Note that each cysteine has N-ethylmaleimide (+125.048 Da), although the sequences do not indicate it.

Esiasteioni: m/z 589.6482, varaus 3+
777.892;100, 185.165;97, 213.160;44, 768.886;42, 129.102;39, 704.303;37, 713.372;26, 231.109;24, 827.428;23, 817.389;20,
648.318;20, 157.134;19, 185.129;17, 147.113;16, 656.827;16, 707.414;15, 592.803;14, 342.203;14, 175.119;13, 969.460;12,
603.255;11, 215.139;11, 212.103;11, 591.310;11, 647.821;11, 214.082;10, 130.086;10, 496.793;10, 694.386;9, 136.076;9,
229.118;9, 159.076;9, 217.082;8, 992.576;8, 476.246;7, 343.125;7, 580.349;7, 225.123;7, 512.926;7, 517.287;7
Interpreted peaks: [(147.113, "y1"), (969.460, "y8"), (592.803, "y10^2"), (656.827, "y11^2"), (713.372, "y12^2"), (777.892, "y13^2"), (827.428, "y14^2"), (213.160, "b2"), (342.203, "b3"), (129.102, "y1-18"), (130.086, "y1-17"), (647.821, "y11-18^2"), (648.318, "y11-17^2"), (768.886, "y13-18^2"), (185.165, "a2"), (229.118, "int(VE)")]
Leading candidate: LVELQSKVEQEEAHK
Match confidence: 0.99
Molecular formula: C76H127N21O27 | Monoisotopic mass: 1765.9210 Da | Precursor mass error: +1.0 ppm | Matched intensity: 63% | From protein: Transport and Golgi organization protein 1 (Tango1, Q9VMA7) | Location: 1086-1100 | Residues the ladder does not order: S6-K7, V8-H14

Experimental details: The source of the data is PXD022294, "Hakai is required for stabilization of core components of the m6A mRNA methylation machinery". The sample comes from Drosophila melanogaster. The sample: strain: S2R+; material: cells; genotype: control knockdown (lacZ dsRNA). Proteolysis was carried out with trypsin. Mass spectrometer Q Exactive Plus, fragmentation HCD.